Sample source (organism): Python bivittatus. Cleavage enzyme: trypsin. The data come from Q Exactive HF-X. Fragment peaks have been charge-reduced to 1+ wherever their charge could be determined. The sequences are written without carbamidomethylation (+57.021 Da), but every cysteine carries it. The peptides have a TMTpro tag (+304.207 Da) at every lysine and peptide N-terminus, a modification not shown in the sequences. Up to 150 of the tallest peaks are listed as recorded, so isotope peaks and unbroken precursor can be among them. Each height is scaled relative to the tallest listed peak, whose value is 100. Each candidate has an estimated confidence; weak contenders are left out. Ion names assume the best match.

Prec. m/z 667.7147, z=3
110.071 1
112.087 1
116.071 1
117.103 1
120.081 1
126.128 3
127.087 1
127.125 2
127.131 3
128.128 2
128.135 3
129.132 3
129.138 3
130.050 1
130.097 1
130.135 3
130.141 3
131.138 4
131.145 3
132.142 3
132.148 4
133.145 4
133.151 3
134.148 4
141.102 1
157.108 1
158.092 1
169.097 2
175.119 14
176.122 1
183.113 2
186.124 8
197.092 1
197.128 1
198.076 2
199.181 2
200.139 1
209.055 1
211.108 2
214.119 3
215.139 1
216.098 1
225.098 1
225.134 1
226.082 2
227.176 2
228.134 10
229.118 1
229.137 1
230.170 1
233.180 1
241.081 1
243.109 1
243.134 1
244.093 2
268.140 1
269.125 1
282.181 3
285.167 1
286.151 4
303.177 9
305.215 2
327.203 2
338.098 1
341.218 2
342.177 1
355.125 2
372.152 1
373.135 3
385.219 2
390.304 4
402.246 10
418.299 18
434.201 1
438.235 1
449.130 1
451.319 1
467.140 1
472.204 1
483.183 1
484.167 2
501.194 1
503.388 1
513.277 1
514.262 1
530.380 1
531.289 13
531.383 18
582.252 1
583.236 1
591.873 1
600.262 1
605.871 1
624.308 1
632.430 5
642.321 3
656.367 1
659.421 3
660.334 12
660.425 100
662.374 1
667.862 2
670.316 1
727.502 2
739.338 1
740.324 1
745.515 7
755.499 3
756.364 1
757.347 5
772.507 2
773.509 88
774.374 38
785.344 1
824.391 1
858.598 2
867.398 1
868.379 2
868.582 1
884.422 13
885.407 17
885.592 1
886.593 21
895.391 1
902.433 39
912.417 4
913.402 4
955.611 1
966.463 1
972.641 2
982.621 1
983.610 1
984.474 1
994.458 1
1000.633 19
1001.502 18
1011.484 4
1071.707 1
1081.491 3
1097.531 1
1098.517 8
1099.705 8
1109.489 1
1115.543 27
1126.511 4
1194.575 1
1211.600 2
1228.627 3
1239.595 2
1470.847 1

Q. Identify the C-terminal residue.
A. Residue: arginine (R).

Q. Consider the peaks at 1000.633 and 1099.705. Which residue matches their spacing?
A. The separation is 99.072, consistent with valine (V) at residue mass 99.068.

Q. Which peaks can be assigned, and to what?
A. 112.087 (Imm-R-NH3), 126.128 (tag reporter), 127.125 (tag reporter), 127.131 (tag reporter), 128.128 (tag reporter), 128.135 (tag reporter), 129.132 (tag reporter), 129.138 (tag reporter), 130.135 (tag reporter), 130.141 (tag reporter), 131.138 (tag reporter), 131.145 (tag reporter), 132.142 (tag reporter), 132.148 (tag reporter), 133.145 (tag reporter), 133.151 (tag reporter), 134.148 (tag reporter), 157.108 (y1-H2O), 158.092 (y1-NH3), 175.119 (y1), 176.122 (y1 iso1), 186.124 (internal NV-CO), 199.181 (internal LL-CO), 200.139 (internal LN-CO), 211.108 (internal EV-H2O), 214.119 (internal NV), 215.139 (internal LE-CO), 216.098 (internal NE-CO), 226.082 (internal NE-H2O), 227.176 (internal LL), 228.134 (internal LN), 229.118 (internal EV), 229.137 (internal LN iso1), 243.109 (internal QN), 243.134 (internal LE), 244.093 (internal NE), 285.167 (y2-H2O), 286.151 (y2-NH3), 303.177 (y2), 305.215 (cleaved tag), 327.203 (internal LNV), 341.218 (internal LLN), 342.177 (internal NVQ), 355.125 (internal NEE-H2O), 372.152 (internal QNE), 373.135 (internal NEE), 385.219 (y3-NH3), 390.304 (a1), 402.246 (y3), 418.299 (b1), 472.204 (internal NEEV), 501.194 (internal QNEE), 503.388 (a2), 513.277 (y4-H2O), 514.262 (y4-NH3), 531.289 (y4), 531.383 (b2), 632.430 (a3), 642.321 (y5-H2O), 660.334 (y5), 660.425 (b3), 745.515 (a4), 755.499 (b4-H2O), 756.364 (y6-H2O), 757.347 (y6-NH3), 773.509 (b4), 774.374 (y6), 858.598 (a5), 868.582 (b5-H2O), 884.422 (y7-H2O), 885.407 (y7-NH3), 886.593 (b5), 902.433 (y7), 972.641 (a6), 982.621 (b6-H2O), 983.610 (b6-NH3), 984.474 (y8-NH3), 1000.633 (b6), 1001.502 (y8), 1071.707 (a7), 1097.531 (y9-H2O), 1098.517 (y9-NH3), 1099.705 (b7), 1115.543 (y9), 1211.600 (y10-NH3), 1228.627 (y10), 1470.847 (b10)

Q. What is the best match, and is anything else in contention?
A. LLELLNVQNEEVQR
Conf.: 0.99

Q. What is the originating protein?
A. Plakophilin-2 (PKP2, A0A9F2NCH8), residues 387 to 400.